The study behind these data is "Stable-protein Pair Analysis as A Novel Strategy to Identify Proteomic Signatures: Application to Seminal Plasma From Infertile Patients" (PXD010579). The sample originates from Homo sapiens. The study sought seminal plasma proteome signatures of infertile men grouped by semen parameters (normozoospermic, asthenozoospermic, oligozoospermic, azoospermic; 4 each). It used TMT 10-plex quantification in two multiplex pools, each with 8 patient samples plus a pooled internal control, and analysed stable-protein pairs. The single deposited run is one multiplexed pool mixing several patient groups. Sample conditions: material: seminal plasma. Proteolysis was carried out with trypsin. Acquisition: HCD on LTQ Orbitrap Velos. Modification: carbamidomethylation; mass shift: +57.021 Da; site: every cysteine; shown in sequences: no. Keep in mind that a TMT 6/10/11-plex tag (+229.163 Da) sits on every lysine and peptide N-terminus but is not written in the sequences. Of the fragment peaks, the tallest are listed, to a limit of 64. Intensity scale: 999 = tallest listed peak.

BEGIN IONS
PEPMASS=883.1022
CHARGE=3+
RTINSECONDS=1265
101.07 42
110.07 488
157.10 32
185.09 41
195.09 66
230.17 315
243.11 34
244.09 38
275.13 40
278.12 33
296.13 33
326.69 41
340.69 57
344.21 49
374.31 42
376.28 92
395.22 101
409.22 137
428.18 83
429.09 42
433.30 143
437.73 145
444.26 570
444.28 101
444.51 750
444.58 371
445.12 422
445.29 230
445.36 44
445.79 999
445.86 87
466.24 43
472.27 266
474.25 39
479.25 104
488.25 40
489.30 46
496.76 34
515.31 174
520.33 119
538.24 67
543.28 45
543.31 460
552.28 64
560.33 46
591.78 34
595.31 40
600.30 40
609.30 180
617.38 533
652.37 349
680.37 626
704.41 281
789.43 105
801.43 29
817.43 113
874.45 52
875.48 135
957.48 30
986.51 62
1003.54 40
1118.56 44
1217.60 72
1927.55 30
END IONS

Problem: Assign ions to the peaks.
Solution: 376.28: y1 +K, 433.30: y2 +G, 520.33: y3 +S, 617.38: y4 +P, 704.41: y5 +S, 875.48: y7 +GN, 1003.54: y8 +Q, 1118.56: y9 +D, 344.21: b2 +GG, 472.27: b3 +Q, 543.31: b4 +A, 680.37: b5 +H, 340.69: b5++, 817.43: b6 +H, 409.22: b6++, 874.45: b7 +G, 437.73: b7++, 488.25: b8++ +T, 552.28: b9++ +Q, 1217.60: b10 +N, 609.30: b10++, 801.43: y6-NH3, 986.51: y8-NH3, 957.48: b8-H2O, 479.25: b8-H2O++, 543.28: b9-H2O++, 600.30: b10-H2O++, 444.28: a3, 515.31: a4, 652.37: a5, 789.43: a6, 157.10: internal-PS-CO, 185.09: internal-PS, 195.09: internal-HG, 243.11: internal-QN, 244.09: internal-QD, 275.13: internal-HH, 278.12: internal-HGT-H2O, 296.13: internal-HGT, 428.18: internal-PSQD, 101.07: Imm-Q, 110.07: Imm-H, 230.17: intact tag

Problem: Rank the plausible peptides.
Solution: GGQAHHGTQNPSQDQGNSPSGK, 99%

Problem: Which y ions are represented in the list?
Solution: y1, y2, y3, y4, y5, y7, y8 and y9.

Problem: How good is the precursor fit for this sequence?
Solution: Referenced to the computed m/z of 883.1040, the error is -2.0 ppm.